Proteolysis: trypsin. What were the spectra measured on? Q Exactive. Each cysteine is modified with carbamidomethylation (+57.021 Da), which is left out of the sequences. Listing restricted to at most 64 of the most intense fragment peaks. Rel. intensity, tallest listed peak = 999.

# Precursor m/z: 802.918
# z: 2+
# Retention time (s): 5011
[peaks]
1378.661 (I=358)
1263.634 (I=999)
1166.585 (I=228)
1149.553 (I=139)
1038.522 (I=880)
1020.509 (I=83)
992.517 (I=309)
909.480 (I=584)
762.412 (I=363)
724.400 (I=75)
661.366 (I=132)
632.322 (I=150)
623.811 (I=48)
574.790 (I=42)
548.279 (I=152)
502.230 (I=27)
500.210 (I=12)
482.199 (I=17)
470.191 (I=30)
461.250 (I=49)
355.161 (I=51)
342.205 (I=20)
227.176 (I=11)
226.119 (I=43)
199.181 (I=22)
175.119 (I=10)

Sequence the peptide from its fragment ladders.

With m/z 802.918 and charge 2+, the precursor has a neutral mass of 1603.821 Da.

y ions read from the C-terminal end; the starting point is water plus a proton (19.018):
y1 175.119: +156.101 = R
y? 461.250: +286.131 = unidentified residues
y? 548.279: +87.029 = S
y? 661.366: +113.087 = L/I
y? 762.412: +101.046 = T
y? 909.480: +147.068 = F
y? 1038.522: +129.042 = E
y? 1166.585: +128.063 = Q
y? 1263.634: +97.049 = P
y? 1378.661: +115.027 = D
MH+ minus the last y ion: 226.17 = perhaps L/I + L/I

Start at 1.007 (a proton) and follow the b series from the N-terminus:
b2 227.176: +226.169 = perhaps L/I + L/I
b3 342.205: +115.029 = D

Result: [gap 226.169]DPQEFTLS[gap 286.131]R, incomplete where a mass is shown. L is written for L/I.

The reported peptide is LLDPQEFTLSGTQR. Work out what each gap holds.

LL accounts for the 226.169 gap (calc. 226.168).
GTQ accounts for the 286.131 gap (calc. 286.128).
The peptide's calculated mass is 1603.821 Da.

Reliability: 99%
Ions assigned: 175.119 y1, 199.181 a2, 226.119 PQ internal, 227.176 b2, 342.205 b3, 355.161 PQE internal, 461.250 y4, 470.191 DPQE internal, 502.230 PQEF internal, 548.279 y5, 574.790 y10-18^2+, 623.811 y11-17^2+, 632.322 y11^2+, 661.366 y6, 762.412 y7, 909.480 y8, 1020.509 y9-18, 1038.522 y9, 1149.553 y10-17, 1166.585 y10, 1263.634 y11, 1378.661 y12